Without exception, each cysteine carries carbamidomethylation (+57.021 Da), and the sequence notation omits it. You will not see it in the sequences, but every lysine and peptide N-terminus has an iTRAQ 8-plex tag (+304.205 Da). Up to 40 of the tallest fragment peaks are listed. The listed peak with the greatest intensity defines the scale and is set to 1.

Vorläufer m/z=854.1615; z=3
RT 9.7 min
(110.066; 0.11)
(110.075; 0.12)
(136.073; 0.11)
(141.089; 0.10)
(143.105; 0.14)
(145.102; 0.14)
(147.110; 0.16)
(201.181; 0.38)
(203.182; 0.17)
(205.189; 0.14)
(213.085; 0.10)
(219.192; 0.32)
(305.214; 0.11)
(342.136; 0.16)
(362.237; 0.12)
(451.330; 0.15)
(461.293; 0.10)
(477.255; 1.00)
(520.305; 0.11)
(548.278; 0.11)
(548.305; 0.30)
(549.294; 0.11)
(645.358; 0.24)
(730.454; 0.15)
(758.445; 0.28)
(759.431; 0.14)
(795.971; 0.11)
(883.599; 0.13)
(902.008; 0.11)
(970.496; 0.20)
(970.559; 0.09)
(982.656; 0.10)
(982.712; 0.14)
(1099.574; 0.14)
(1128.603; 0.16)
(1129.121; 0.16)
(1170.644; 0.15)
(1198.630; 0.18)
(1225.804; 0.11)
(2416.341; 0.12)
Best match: GDAPLPDEVHQDVKK
Match confidence: 99%
Not ruled out: none in contention
Molecular formula: C92[13C]21H186N29[15N]3O34
Monoisotopic mass: 2559.4425 Da
Precursor error: +7.9 ppm
Cleavages seen: 11 of 14
Protein: Bet v I/Major latex protein domain-containing protein (Ahy_B04g070188, A0A444ZFF7)
Precursor neutral mass: 2559.463 Da
Residues whose order the peaks leave open: P6-D7, Q11-D12, V13-K14
Assignments:
451.330  y1
982.712  y3
1225.804  y5
795.971  y8++
902.008  y10++
362.237  b1
477.255  b2
548.305  b3
645.358  b4
758.445  b5
970.496  b7
1099.574  b8
1198.630  b9
520.305  a3
1170.644  a9
305.214  tag ion

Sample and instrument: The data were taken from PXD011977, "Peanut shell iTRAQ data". The biological material was derived from Arachis hypogaea. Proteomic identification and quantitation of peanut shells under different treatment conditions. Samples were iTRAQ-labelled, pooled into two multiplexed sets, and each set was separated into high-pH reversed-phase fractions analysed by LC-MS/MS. Experimental condition: run type: fraction series; material: shell; extract: high-pH reversed-phase peptide fraction; itraq channels: mixed treatment conditions. Proteolysis was carried out with trypsin. MS instrument: TripleTOF 5600.